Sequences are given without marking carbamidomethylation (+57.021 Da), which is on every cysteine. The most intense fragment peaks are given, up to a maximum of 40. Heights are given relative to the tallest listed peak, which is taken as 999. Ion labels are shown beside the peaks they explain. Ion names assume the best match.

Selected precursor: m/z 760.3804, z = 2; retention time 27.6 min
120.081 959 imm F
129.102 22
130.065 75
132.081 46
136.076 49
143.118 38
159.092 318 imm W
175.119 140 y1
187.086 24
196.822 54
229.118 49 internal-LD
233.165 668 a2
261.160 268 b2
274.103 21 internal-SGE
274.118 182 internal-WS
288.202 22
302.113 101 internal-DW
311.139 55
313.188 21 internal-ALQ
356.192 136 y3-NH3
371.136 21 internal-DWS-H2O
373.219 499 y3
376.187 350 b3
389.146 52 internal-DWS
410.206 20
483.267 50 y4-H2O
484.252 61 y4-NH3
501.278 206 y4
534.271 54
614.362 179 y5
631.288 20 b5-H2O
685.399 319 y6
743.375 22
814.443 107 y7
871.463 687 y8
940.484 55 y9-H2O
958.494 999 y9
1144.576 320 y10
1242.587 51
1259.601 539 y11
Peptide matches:
* FLDWSGEALQPTR | confident, 99%
PTMs: none; Precursor mass error: -0.3 ppm; Share of listed intensity explained: 93%; Cleavages seen: 10 of 12; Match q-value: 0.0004; Protein's organism: Homo sapiens; Residues the ladder does not order: F1-L2, P11-T12

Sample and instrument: The sample was sourced from Homo sapiens. Conditions of this sample: material: sputum. Proteolysis: trypsin. Acquisition was done on Q Exactive HF.